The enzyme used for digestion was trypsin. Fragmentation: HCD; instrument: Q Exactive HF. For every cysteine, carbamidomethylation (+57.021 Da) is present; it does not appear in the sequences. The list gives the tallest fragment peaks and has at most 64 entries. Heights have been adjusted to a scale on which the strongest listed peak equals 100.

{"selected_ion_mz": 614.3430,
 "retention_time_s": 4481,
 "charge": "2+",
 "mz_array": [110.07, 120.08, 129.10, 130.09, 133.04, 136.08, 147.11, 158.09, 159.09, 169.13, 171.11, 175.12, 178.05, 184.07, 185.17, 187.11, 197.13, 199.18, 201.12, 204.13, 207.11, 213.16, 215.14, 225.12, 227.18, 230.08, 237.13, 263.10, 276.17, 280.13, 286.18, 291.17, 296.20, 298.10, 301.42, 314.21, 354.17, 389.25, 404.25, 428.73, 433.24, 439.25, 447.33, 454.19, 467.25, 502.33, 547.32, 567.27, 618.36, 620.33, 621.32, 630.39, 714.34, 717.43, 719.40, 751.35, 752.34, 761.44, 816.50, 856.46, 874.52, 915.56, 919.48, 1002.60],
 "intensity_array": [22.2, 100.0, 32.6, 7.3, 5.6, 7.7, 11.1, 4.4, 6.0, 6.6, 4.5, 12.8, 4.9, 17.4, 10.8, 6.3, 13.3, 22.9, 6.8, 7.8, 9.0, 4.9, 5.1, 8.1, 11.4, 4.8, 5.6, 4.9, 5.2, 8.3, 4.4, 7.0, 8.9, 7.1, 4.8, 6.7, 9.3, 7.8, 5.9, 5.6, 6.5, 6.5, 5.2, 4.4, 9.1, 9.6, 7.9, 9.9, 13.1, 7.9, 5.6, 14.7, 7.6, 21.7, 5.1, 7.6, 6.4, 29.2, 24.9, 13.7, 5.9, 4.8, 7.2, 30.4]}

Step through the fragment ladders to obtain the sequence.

The 2+ precursor at m/z 614.3430 corresponds to a neutral mass of 1226.671 Da.

Starting from water plus a proton (19.018), the y series reads from the C-terminus:
y1 175.12: +156.10 = R
y2 276.17: +101.05 = T
y3 389.25: +113.08 = L/I
y4 502.33: +113.08 = L/I
y5 630.39: +128.06 = Q
y6 761.44: +131.05 = M
y7 874.52: +113.08 = L/I
MH+ minus the last y ion: 353.16 = a gap, not read here

b ladder (N-terminus first), start = proton (1.007):
b ion 225.12: +224.11 = a gap, not read here
b ion 354.17: +129.05 = E
b ion 467.25: +113.08 = L/I

Partial sequence: [224.11 Da]ELMQLLTR. Any L could be I.

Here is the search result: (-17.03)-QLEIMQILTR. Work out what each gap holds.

224.11: (-17.03)-QL, 224.116 by calculation
Whole peptide: calculated 1226.669 Da, measured 1226.671.

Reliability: confident
Peak identities:
175.12: y1
276.17: y2
389.25: y3
502.33: y4
630.39: y5
761.44: y6
874.52: y7
225.12: b2
354.17: b3
467.25: b4
158.09: y1-NH3
207.11: b2-H2O
197.13: a2
439.25: a4
Further peaks fit a co-eluting peptide: LLSVVVAALTSR, 2+, precursor 614.89. Ions: b2 227.18, b3 314.21, y5 547.32, y6 618.36, y9 915.56, y10 1002.60